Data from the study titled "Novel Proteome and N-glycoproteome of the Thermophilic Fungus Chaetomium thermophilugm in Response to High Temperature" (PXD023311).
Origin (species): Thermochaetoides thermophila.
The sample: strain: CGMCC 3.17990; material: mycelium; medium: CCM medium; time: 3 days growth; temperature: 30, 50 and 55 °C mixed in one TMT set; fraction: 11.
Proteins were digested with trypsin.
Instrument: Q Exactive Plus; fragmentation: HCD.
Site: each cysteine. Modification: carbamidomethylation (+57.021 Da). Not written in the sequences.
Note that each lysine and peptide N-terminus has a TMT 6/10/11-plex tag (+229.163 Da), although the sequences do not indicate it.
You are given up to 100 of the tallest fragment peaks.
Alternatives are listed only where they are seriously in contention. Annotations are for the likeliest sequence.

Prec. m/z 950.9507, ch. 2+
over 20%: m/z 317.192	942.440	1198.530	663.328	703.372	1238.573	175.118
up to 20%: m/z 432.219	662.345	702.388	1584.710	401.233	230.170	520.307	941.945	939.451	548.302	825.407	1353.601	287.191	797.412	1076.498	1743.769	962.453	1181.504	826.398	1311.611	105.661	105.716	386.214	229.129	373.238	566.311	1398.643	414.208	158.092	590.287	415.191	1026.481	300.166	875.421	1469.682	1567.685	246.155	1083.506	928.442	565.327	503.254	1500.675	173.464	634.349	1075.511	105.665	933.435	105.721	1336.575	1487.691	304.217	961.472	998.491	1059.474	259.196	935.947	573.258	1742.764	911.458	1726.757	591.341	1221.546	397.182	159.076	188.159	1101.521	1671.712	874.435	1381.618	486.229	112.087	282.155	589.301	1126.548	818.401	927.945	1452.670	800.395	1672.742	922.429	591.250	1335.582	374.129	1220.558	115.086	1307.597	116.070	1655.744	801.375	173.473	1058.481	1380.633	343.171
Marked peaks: 112.087: R-NH3 immonium | 158.092: y1-NH3 | 159.076: SA internal | 175.118: y1 | 229.129: y2-NH3 | 230.170: intact tag | 246.155: y2 | 259.196: a1 | 287.191: b1 | 300.166: y3-NH3 | 317.192: y3 | 373.238: a2 | 374.129: NSGD internal | 401.233: b2 | 414.208: y4-H2O | 415.191: y4-NH3 | 432.219: y4 | 486.229: y5-NH3 | 503.254: y5 | 520.307: a3 | 548.302: b3 | 573.258: y6-NH3 | 590.287: y6 | 634.349: a4 | 662.345: b4 | 703.372: y7 | 797.412: a5 | 800.395: y8-H2O | 801.375: y8-NH3 | 818.401: y8 | 825.407: b5 | 875.421: y9 | 911.458: a6 | 922.429: b6-NH3 | 939.451: b6 | 941.945: p-H2O++ | 942.440: p-NH3++ | 962.453: y10 | 998.491: a7 | 1026.481: b7 | 1058.481: y11-H2O | 1059.474: y11-NH3 | 1076.498: y11 | 1083.506: b8 | 1181.504: b9-NH3 | 1198.530: b9 | 1221.546: y12-H2O | 1311.611: b10 | 1335.582: y13-H2O | 1336.575: y13-NH3 | 1353.601: y13 | 1380.633: b11-H2O | 1381.618: b11-NH3 | 1398.643: b11 | 1469.682: b12 | 1500.675: y14 | 1567.685: b13-NH3 | 1584.710: b13 | 1655.744: b14
Possible identities:
1. GNFNYNSGDISAN(+0.98)AAR: secure
Modifications: deamidation on N13
Calculated monoisotopic mass: 1899.8914 Da
Mass error: -2.4 ppm
Intensity explained: 75%
Bonds covered: 15 of 15
Protein match: Beta-xylanase (CTHT_0050050, G0SBF1)
Protein positions: 77-92
Precursor neutral mass: 1899.887 Da